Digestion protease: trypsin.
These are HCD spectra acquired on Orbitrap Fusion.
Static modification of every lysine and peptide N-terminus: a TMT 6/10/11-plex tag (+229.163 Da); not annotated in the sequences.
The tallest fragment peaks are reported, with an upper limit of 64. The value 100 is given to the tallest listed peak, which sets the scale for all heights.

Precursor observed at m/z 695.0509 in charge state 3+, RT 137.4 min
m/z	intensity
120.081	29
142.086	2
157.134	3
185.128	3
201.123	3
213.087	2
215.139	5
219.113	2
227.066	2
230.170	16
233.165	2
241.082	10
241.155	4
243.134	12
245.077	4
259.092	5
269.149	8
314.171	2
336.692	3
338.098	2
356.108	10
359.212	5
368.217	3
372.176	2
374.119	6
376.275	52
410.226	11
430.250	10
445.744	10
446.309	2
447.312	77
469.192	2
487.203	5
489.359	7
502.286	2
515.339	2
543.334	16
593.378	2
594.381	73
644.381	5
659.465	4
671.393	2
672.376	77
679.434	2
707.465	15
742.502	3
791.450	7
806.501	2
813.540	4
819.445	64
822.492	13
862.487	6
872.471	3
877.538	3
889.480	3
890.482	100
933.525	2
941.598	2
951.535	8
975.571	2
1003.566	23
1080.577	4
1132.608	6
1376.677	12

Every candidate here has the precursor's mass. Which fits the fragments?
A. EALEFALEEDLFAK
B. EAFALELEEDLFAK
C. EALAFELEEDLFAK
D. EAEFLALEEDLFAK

Answer: A
Count of matched b and y ions: 16 for A, 13 for B, 14 for C and 14 for D.

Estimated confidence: 99%
Peak identities: 120.081 immonium F; 157.134 internal AL-CO; 185.128 internal AL; 215.139 internal LE-CO; 219.113 internal FA; 227.066 internal ED-H2O; 230.170 intact tag; 241.082 internal EE-H2O; 243.134 internal LE; 245.077 internal ED; 259.092 internal EE; 314.171 internal ALE; 356.108 internal EED-H2O; 359.212 b1; 372.176 internal LEE; 374.119 internal EED; 376.275 y1; 430.250 b2; 447.312 y2; 487.203 internal LEED; 515.339 a3; 543.334 b3; 594.381 y3; 644.381 a4; 672.376 b4; 707.465 y4; 791.450 a5; 819.445 b5; 822.492 y5; 862.487 a6; 872.471 b6-H2O; 890.482 b6; 933.525 y6-H2O; 951.535 y6; 975.571 a7; 1003.566 b7; 1080.577 y7; 1132.608 b8; 1376.677 b10